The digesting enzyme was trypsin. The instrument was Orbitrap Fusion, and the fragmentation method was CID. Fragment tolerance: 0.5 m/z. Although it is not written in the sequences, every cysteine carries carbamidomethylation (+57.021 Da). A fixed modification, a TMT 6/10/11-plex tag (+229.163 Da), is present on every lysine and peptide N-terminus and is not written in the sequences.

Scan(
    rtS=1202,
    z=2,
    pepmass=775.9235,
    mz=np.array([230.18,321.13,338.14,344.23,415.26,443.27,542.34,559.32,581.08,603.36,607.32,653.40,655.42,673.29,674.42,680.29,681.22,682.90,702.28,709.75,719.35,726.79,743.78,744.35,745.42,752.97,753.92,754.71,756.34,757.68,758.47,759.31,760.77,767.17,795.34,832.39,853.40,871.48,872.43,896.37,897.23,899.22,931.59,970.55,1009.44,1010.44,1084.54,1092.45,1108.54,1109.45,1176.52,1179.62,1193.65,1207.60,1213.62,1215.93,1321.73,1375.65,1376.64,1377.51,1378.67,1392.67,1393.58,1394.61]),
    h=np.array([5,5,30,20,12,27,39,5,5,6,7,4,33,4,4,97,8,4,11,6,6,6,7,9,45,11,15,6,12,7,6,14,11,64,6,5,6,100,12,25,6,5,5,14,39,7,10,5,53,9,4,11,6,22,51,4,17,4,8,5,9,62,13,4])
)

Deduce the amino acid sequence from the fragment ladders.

With a charge of 2+, the precursor at m/z 775.9235 amounts to 1549.832 Da as a neutral molecule.

y series (read from the C-terminus; start 19.018, water plus a proton):
y2 338.14: +319.12 = possibly R + Y
y? 680.29: +342.15 = possibly R + W
y? 795.34: +115.05 = D
y? 896.37: +101.03 = T
y? 1009.44: +113.07 = L/I
y? 1108.54: +99.10 = V
y? 1207.60: +99.06 = V
Step from the final y ion to the whole peptide (MH+): 343.24 = N with the terminal +229.16

From a start of one proton (1.007), the b ions read from the N-terminal end:
b1 344.23: +343.22 = N with the terminal +229.16
b2 443.27: +99.04 = V
b3 542.34: +99.07 = V
b4 655.42: +113.08 = L/I
b5 756.34: +100.92 = T
b6 871.48: +115.14 = D
b7 970.55: +99.07 = V
b8 1084.54: +113.99 = N
b9 1213.62: +129.08 = E
b10 1376.64: +163.02 = Y
From the last b ion to the whole peptide (MH+ - H2O): 156.19 = R

Sequence matched: NVVITDVNEYR (theoretical mass 1549.830 Da). Caveat: nothing in these steps tells L from I.

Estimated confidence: 0.99
Assignments:
321.13,y2-NH3
338.14,y2
344.23,b1
415.26,a2
443.27,b2
542.34,b3
655.42,b4
680.29,y5
681.22,y5 isotope
756.34,b5
767.17,precursor-H2O 2+
795.34,y6
853.40,b6-H2O
871.48,b6
872.43,b6 isotope
896.37,y7
897.23,y7 isotope
970.55,b7
1009.44,y8
1010.44,y8 isotope
1084.54,b8
1108.54,y9
1109.45,y9 isotope
1207.60,y10
1213.62,b9
1376.64,b10
1377.51,b10 isotope